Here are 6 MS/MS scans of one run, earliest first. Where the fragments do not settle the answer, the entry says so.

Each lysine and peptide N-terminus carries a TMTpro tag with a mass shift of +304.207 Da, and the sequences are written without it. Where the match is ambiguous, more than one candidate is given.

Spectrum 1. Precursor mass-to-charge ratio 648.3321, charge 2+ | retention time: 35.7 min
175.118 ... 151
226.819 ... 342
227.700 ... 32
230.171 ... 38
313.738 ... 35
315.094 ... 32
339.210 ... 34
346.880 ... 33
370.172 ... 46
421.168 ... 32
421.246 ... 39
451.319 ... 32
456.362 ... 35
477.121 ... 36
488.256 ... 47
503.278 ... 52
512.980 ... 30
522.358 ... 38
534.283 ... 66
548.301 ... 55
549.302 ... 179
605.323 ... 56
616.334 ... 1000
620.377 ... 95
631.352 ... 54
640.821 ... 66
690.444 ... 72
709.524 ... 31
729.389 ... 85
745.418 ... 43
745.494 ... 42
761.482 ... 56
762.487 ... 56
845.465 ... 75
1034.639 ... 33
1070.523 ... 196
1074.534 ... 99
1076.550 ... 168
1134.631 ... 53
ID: not identified

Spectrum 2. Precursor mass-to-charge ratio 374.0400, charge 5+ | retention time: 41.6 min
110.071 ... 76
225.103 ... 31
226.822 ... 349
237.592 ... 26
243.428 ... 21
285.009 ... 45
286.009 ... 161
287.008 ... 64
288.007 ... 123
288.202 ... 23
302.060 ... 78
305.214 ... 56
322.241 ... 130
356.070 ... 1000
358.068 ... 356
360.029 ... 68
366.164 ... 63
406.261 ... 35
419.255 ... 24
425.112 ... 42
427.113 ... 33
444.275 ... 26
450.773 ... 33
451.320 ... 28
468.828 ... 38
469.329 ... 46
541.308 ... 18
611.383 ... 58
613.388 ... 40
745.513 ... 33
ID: no reliable match

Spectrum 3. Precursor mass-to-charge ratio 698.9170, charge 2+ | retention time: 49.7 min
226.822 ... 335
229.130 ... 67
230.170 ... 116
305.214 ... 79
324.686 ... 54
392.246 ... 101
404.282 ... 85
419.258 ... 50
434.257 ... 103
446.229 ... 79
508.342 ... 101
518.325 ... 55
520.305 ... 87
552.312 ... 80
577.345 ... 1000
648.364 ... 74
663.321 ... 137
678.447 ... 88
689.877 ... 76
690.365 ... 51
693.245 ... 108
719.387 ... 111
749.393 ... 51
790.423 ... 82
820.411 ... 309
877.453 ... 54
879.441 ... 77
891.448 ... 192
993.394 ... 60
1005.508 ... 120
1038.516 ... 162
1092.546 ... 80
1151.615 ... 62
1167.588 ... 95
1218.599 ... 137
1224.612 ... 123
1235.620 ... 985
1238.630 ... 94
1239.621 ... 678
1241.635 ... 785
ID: EVADAVGK
Match confidence: toss-up
Fragment ions:
whole tag: 305.21
b1: 434.26
y2: 508.34
y4: 678.45
b4: 719.39
b5: 790.42

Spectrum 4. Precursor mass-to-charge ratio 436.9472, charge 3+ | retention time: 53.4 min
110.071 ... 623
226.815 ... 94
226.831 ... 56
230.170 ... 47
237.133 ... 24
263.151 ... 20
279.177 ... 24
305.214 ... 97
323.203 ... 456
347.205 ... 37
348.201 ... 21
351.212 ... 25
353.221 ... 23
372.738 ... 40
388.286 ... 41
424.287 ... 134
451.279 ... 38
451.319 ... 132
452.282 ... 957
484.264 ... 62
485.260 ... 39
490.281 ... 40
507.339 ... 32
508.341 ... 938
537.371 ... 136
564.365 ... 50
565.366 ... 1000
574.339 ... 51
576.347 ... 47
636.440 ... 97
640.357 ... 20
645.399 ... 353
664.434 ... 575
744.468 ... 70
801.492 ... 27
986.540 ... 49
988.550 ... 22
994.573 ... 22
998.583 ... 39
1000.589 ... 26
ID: no peptide assigned

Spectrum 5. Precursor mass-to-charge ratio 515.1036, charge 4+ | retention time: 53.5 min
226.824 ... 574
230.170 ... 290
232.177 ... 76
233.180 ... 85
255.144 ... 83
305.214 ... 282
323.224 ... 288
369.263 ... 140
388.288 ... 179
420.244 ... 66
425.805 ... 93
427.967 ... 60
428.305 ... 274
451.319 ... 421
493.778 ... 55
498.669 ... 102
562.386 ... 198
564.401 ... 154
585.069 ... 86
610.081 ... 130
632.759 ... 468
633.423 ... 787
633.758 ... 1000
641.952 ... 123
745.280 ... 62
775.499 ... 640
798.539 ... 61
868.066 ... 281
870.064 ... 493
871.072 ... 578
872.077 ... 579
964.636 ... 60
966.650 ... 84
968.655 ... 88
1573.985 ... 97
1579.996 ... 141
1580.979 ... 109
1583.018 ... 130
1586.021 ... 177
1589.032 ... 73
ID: KLKPNLK
Match confidence: very likely
Theoretical neutral mass: 2056.3879 Da | Order not shown by the fragments: P4-N5
Fragment ions:
whole tag: 305.21
b1++: 369.26
b2++: 425.81
b3+++: 428.31
y1: 451.32
b5+++: 498.67
y2: 564.40
b3++: 641.95
y4: 775.50

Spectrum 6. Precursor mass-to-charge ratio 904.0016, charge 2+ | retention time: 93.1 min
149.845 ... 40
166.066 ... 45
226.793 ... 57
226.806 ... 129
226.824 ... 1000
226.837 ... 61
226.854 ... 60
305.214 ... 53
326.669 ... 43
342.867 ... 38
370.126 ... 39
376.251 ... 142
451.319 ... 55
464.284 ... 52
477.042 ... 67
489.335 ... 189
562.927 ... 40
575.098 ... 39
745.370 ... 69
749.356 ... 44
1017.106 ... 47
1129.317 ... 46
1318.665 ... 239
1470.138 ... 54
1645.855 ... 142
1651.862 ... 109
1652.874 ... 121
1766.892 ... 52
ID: unknown

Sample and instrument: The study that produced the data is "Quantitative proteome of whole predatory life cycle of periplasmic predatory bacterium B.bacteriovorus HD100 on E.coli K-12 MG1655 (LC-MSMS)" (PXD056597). Source species: Bdellovibrio bacteriovorus HD100. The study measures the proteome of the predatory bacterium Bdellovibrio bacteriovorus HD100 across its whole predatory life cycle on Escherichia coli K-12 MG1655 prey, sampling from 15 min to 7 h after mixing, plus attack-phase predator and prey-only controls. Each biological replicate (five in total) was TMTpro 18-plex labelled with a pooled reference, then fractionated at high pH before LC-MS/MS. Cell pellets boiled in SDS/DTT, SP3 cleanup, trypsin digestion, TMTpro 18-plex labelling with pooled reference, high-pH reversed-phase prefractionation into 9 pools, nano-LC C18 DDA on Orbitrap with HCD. Recorded for this sample: strain: HD100 and K-12 MG1655; material: cell pellet; genotype: wild type; medium: Ca/HEPES buffer. Digestion was done with trypsin. Tandem mass spectra were obtained on Orbitrap Fusion Lumos.